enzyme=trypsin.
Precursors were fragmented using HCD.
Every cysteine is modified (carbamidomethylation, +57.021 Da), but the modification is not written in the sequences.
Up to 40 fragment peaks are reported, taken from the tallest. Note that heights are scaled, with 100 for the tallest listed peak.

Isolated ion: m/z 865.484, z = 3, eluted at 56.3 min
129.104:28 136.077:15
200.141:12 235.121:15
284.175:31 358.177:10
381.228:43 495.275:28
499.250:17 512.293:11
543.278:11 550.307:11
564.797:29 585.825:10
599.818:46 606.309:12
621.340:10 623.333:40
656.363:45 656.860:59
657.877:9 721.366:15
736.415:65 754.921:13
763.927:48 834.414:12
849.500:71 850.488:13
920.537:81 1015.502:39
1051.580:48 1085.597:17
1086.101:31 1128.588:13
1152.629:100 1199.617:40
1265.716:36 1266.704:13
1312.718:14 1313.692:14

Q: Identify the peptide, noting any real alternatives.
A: {"QPAKPPYSYIALITMAILQNPHK": "high"}

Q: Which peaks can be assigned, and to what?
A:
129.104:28 [y1-H2O+] 136.077:15 [Imm-Y]
200.141:12 [AK internal] 235.121:15 [PH internal]
284.175:31 [y2+] 358.177:10 [PPY internal]
381.228:43 [y3+] 495.275:28 [y4+]
499.250:17 [?] 512.293:11 [?]
543.278:11 [?] 550.307:11 [?]
564.797:29 [b10-NH3++] 585.825:10 [?]
599.818:46 [b11-H2O++] 606.309:12 [y5-NH3+]
621.340:10 [?] 623.333:40 [y5+]
656.363:45 [b12-H2O++] 656.860:59 [b12-NH3++]
657.877:9 [?] 721.366:15 [PPYSYI internal]
736.415:65 [y6+] 754.921:13 [?]
763.927:48 [b14-NH3++] 834.414:12 [?]
849.500:71 [y7+] 850.488:13 [?]
920.537:81 [y8+] 1015.502:39 [b9-NH3+]
1051.580:48 [y9+] 1085.597:17 [y19++]
1086.101:31 [y19++ isotope] 1128.588:13 [b10-NH3+]
1152.629:100 [y10+] 1199.617:40 [b11-NH3+]
1265.716:36 [y11+] 1266.704:13 [?]
1312.718:14 [b12-NH3+] 1313.692:14 [?]

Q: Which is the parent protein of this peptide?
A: Forkhead box protein D4-like 3 (FOXD4L3, Q6VB84), residues 105 to 127 (shared; other genes: 3).